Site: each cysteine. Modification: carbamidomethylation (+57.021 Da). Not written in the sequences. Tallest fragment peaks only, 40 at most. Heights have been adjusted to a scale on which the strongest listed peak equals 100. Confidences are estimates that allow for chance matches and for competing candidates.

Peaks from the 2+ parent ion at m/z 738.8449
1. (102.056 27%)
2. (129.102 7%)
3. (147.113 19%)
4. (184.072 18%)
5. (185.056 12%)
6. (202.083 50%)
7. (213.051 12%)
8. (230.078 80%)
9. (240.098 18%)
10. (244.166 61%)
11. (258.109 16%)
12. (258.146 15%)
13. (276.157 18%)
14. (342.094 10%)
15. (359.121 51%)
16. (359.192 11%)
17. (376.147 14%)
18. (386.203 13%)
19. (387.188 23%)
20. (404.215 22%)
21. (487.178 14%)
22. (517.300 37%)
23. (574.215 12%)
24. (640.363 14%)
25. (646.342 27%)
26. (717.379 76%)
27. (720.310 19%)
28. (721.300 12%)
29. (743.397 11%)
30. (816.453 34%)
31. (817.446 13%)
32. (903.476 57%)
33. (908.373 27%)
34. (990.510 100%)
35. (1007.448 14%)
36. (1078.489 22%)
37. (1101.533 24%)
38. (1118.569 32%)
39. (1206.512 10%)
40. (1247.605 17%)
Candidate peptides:
#1 NDEQSSVAELQEK [99%]
Mods: none
Molecular formula: C59H97N17O27
Precursor mass error: +0.9 ppm
Intensity explained: 77%
Bonds covered: 11 of 12
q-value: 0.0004
Protein match: GRIP and coiled-coil domain containing 2 (GCC2, A0A8V0YKB0)
Residues: 949-961
Fragment matches:
1. (102.056 27%) immonium E
2. (129.102 7%) y1-H2O
3. (147.113 19%) y1
4. (184.072 18%) ?
5. (185.056 12%) ?
6. (202.083 50%) a2
7. (213.051 12%) b2-NH3
8. (230.078 80%) b2
9. (240.098 18%) internal EQ-H2O
10. (244.166 61%) ?
11. (258.109 16%) internal EQ
12. (258.146 15%) y2-H2O
13. (276.157 18%) y2
14. (342.094 10%) b3-NH3
15. (359.121 51%) b3
16. (359.192 11%) y6²⁺
17. (376.147 14%) ?
18. (386.203 13%) y3-H2O
19. (387.188 23%) y3-NH3
20. (404.215 22%) y3
21. (487.178 14%) b4
22. (517.300 37%) y4
23. (574.215 12%) b5
24. (640.363 14%) ?
25. (646.342 27%) y5
26. (717.379 76%) y6
27. (720.310 19%) ?
28. (721.300 12%) ?
29. (743.397 11%) ?
30. (816.453 34%) y7
31. (817.446 13%) ?
32. (903.476 57%) y8
33. (908.373 27%) ?
34. (990.510 100%) y9
35. (1007.448 14%) ?
36. (1078.489 22%) ?
37. (1101.533 24%) y10-NH3
38. (1118.569 32%) y10
39. (1206.512 10%) ?
40. (1247.605 17%) y11

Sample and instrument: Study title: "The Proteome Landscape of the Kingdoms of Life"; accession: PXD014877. The sample: organism: Gallus gallus; fraction: high-pH fraction 7. The protein sample was treated with trypsin for digestion. Which instrument and fragmentation? Q Exactive and HCD.